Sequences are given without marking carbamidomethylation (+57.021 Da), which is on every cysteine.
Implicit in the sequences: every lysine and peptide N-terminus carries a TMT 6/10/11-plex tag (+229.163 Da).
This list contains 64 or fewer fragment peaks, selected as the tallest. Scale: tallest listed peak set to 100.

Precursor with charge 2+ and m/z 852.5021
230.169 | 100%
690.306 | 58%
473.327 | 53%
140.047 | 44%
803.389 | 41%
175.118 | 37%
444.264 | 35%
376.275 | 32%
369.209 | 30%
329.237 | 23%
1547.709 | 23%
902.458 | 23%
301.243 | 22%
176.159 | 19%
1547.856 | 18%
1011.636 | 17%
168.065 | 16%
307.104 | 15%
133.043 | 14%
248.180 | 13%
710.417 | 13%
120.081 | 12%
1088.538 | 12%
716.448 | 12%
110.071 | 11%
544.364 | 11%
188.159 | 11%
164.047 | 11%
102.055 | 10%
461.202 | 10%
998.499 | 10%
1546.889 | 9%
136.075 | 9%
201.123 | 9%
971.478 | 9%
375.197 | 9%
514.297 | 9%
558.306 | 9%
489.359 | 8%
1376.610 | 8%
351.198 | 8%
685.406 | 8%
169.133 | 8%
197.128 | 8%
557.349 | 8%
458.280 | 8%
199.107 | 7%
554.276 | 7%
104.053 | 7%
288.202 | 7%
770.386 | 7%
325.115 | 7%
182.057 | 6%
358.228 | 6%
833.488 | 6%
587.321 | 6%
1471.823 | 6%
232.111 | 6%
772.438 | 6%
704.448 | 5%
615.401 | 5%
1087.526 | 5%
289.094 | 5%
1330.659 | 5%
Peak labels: 376.275 y1 +K | 489.359 y2 +L | 704.448 y4 +NT | 833.488 y5 +E | 329.237 b1 +V | 444.264 b2 +D | 557.349 b3 +L | 685.406 b4 +Q | 772.438 b5 +S | 301.243 a1 | 102.055 imm E | 230.169 tag ion
Call: VDLQSVENTLK
Estimated probability: 99%
Molecular formula: C69[13C]8H132N16[15N]2O24 | Theoretical neutral mass: 1702.9871 Da | Precursor mass error: +1.5 ppm | Protein: Alanine--glyoxylate aminotransferase (NEMVEDRAFT_v1g170730, A7SHM7) | Protein positions: 165-175 | Protein's organism: Nematostella vectensis

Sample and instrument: Species of origin: Nematostella vectensis. Conditions of this sample: material: decellularized mesoglea (extracellular matrix). Proteins were subjected to digestion with trypsin. Measured on Q Exactive.